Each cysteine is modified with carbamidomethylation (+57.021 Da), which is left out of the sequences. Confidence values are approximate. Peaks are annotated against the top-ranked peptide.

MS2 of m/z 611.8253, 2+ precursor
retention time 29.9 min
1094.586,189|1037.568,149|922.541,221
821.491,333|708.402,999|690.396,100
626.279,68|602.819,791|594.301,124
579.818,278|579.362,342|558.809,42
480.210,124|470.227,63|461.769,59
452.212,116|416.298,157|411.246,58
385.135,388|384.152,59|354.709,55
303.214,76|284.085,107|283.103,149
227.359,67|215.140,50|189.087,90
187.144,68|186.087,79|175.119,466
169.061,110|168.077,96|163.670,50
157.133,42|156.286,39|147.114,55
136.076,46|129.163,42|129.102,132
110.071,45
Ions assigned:
y5: 708.402
parent-H2O 2+: 602.819
y1: 175.119
b4-NH3: 385.135
y4: 579.362
y6: 821.491
y7: 922.541
y9: 1094.586
y3: 416.298
b3-H2O: 283.103
y8: 1037.568
b2-NH3: 169.061
b3-NH3: 284.085
y5-H2O: 690.396
b2-H2O: 168.077
b2: 186.087
y2: 303.214
b6-H2O: 626.279
internal TI-CO: 187.144
y7 2+: 461.769
b4-H2O: 384.152
y6 2+: 411.246
y5 2+: 354.709
internal TI: 215.140
immonium Y: 136.076
First choice: QGDTIEYLKR
Est. probability: 99%
Molecular formula: C53H87N15O18 | Matched intensity: 80% | Backbone bonds with an ion: 9 of 9 | Source protein: Transmembrane protein 192 (TMEM192, Q8IY95) | Residues: 238-247 | Residues the ladder does not order: none

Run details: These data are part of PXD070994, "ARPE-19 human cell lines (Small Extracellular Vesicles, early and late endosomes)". The sample is from Homo sapiens. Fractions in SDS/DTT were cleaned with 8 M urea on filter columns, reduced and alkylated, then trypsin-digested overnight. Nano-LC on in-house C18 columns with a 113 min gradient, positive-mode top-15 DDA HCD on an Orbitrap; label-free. Conditions of this sample: strain: ARPE-19; material: late endosomes; genotype: wild type. Proteolysis: trypsin. MS/MS acquired on Q Exactive HF.